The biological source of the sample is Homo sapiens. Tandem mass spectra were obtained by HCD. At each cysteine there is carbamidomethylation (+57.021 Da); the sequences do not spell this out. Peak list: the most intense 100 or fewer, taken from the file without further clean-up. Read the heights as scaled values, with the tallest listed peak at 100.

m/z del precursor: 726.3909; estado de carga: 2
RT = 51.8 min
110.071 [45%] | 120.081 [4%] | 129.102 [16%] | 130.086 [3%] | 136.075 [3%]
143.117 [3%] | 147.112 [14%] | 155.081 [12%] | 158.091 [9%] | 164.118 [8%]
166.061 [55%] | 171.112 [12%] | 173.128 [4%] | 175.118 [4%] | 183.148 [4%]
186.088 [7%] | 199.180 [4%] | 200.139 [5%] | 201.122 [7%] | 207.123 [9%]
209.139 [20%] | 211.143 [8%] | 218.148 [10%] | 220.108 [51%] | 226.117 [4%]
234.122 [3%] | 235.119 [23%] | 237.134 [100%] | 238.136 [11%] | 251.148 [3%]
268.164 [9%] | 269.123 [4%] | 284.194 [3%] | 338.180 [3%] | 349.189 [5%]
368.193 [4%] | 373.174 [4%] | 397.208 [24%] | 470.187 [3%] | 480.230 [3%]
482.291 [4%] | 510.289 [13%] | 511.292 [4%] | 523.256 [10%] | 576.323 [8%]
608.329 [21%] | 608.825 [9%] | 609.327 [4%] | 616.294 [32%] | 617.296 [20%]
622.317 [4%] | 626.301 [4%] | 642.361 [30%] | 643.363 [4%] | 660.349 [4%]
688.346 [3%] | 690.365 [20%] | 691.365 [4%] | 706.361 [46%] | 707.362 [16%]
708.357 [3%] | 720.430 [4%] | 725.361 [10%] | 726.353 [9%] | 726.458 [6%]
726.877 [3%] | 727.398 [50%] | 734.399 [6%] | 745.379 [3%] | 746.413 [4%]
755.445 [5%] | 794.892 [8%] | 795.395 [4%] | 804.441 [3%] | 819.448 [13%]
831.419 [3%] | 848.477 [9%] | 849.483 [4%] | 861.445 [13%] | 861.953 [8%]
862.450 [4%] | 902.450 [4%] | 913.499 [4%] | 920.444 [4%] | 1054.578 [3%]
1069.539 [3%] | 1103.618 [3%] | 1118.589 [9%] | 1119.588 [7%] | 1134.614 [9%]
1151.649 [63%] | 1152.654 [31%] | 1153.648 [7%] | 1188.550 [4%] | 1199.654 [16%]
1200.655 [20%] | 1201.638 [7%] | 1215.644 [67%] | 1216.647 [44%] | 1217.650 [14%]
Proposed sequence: VHPGLELPLM[+15.9949]MAK, probability 0.98
Modifications: oxidation on M10; Molecular formula: C65H110N16O17S2; Intensity explained: 54%; Bond coverage: 7 of 12; Observed mass: 1450.767 Da; Order not shown by the fragments: V1-H2, G4-E6, P8-M10
Peak assignments: b2 (237.134); y11 (1215.644); y11-CH4SO (1151.649); y6 (706.361); immonium H (110.071); y11 13C (1216.647); y11-CH4SO 13C (1152.654); y6-CH4SO (642.361); internal PGLE (397.208); y11^2 (608.329); a2 (209.139); y6 13C (707.362); y1-H2O (129.102); y11 13C2 (1217.650); y1 (147.112); y7 (819.448); internal PGLEL (510.289); b2 13C (238.136); y2 (218.148); y11^2 13C (608.825); internal PGL (268.164); y10 (1118.589); y11-CH4SO^2 (576.323); y10 13C (1119.588); y2-NH3 (201.122); y11-CH4SO 13C2 (1153.648); y2-H2O (200.139); y7-CH4SO (755.445); y3 (349.189); y6-CH4SO 13C (643.363); y11^2 13C2 (609.327); b7 (746.413); internal PGLEL 13C (511.292); y1-NH3 (130.086)